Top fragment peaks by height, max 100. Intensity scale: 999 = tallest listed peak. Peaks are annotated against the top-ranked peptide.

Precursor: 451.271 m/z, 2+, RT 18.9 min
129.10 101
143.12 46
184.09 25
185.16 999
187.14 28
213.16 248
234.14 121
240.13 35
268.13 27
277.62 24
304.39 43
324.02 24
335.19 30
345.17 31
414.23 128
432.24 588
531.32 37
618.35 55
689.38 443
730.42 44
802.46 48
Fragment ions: y1-H2O = 129.10, a2 = 185.16, b2 = 213.16, y2 = 234.14, y3 = 335.19, y4-H2O = 414.23, y4 = 432.24, y5 = 531.32, y6 = 618.35, y7 = 689.38, y8 = 802.46
Best match: VIASVPTSK
Assignment confidence: confident
Alternative assignments: none in contention
Molecular formula: C40H72N10O13; Intensity explained: 90%; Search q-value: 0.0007; From protein: Peridinin-chlorophyll a-binding protein (PCP, A0A2U8YM09); Neutral mass: 900.527 Da

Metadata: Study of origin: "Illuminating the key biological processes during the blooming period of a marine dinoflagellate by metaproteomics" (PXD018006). The sample is from Prorocentrum donghaiense. Metaproteomic comparison of field-collected cells of the bloom-forming marine dinoflagellate Prorocentrum donghaiense at non-bloom, mid-bloom and late-bloom stages, asking how high biomass growth is sustained under low CO2 and inorganic nutrients. The deposited runs appear to be high-pH fractions of peptide samples. Recorded for this sample: material: cells (field phytoplankton); setting: coastal sea, dinoflagellate bloom area; extract: tryptic peptides, high-pH reversed-phase fraction. The protein sample was treated with trypsin for digestion. Spectra from Q Exactive HF, fragmentation method HCD.